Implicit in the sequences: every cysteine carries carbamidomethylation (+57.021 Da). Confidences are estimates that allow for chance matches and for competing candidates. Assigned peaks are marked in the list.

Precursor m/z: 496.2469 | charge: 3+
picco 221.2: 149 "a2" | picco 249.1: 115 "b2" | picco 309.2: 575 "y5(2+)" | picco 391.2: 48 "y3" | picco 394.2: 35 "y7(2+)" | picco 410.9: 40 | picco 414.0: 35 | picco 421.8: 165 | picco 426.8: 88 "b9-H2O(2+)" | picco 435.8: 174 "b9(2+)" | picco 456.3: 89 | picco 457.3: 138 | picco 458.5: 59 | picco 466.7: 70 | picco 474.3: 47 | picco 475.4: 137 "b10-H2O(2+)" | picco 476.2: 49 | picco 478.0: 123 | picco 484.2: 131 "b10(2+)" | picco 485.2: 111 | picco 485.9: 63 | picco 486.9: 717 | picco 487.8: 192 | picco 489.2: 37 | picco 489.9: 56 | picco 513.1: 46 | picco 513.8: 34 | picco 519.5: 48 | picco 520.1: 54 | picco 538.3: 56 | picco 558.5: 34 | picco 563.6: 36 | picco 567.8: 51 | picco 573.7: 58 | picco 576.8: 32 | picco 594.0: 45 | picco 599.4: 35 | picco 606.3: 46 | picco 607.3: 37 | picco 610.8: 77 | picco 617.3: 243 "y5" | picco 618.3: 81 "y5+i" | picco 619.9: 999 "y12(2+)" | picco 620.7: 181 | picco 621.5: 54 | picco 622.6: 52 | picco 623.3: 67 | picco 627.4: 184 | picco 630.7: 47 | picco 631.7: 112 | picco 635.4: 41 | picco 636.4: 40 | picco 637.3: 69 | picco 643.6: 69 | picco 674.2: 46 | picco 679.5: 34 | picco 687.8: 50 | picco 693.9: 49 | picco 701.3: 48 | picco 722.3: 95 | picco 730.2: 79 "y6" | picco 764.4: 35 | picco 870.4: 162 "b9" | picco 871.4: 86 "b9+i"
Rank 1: TFSLGHGGIPESER (near certain, 99%)
PTMs: none
Molecular formula: C64H99N19O22
Monoisotopic mass: 1485.7212 Da
Intensity explained: 44%
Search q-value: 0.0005
Source protein: Histidine decarboxylase (KP509_17G003300, A0A8T2SSD4)
Protein positions: 84-97
Neutral mass: 1485.719 Da
Order taken from the database: T1-F2, S3-G7, S12-R14

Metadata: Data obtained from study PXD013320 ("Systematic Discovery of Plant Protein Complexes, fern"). The biological material was derived from Ceratopteris richardii. Sample conditions: run type: fraction series; material: frond extract; extract: native extract, size exclusion chromatography. Digestion was done with trypsin. Instrument = Orbitrap Fusion. Low-resolution MS/MS; allow 0.5 m/z on fragment masses.